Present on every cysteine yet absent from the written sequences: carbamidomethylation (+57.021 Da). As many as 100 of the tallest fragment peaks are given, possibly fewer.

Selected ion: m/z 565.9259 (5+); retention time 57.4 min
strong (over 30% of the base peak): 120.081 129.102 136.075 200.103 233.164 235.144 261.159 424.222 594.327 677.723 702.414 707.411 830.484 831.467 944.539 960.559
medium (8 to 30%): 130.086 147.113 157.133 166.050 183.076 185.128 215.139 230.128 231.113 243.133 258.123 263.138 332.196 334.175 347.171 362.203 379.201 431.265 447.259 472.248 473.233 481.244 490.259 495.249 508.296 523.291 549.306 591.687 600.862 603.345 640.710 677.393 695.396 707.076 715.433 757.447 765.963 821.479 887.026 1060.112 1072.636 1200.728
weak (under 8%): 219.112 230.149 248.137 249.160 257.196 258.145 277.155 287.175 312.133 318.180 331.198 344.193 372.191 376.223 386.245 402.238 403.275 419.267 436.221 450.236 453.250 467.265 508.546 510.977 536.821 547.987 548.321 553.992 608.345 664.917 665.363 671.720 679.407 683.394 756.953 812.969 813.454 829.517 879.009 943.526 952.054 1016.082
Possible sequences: {"FIYVAIAQFIETTKKKLEVLQSQK": "very high"}
Elemental formula: C133H217N31O36
Precursor mass error: -6.1 ppm
Bond coverage: 20 of 23
Precursor neutral mass: 2824.593 Da
Order not shown by the fragments: F1-I2, L17-E18, S22-Q23
Annotation: 120.08 -> immonium F | 129.10 -> y1-H2O | 130.09 -> y1-NH3 | 136.08 -> immonium Y | 147.11 -> y1 | 157.13 -> AI-CO internal | 185.13 -> AI internal | 200.10 -> AQ internal | 215.14 -> IE-CO internal | 230.15 -> TK internal | 233.16 -> a2 | 235.14 -> YV-CO internal | 243.13 -> IE internal | 249.16 -> IY-CO internal | 257.20 -> KK internal | 258.15 -> y2-NH3 | 261.16 -> b2 | 263.14 -> YV internal | 277.16 -> IY internal | 331.20 -> TTK internal | 334.18 -> YVA internal | 344.19 -> y3-H2O | 347.17 -> AQF internal | 362.20 -> y3 | 376.22 -> IYV internal | 424.22 -> b3 | 447.26 -> IYVA internal | 472.25 -> y4-H2O | 473.23 -> y4-NH3 | 490.26 -> y4 | 510.98 -> y13+++ | 523.29 -> b4 | 536.82 -> y9++ | 553.99 -> y14+++ | 591.69 -> y15+++ | 594.33 -> b5 | 603.35 -> y5 | 640.71 -> y16+++ | 664.92 -> y11++ | 683.39 -> y17+++ | 702.41 -> y6 | 707.08 -> y18+++ | 707.41 -> b6 | 715.43 -> y12++ | 756.95 -> y13-H2O++ | 757.45 -> y13-NH3++ | 765.96 -> y13++ | 813.45 -> b14++ | 821.48 -> y14-H2O++ | 830.48 -> y14++ | 887.03 -> y15++ | 944.54 -> y8 | 952.05 -> y16-NH3++ | 960.56 -> y16++ | 1016.08 -> y17-NH3++ | 1060.11 -> y18++ | 1072.64 -> y9 | 1200.73 -> y10

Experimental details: Sample origin: Homo sapiens. Protein cleavage by trypsin. The experiment used HCD for fragmentation.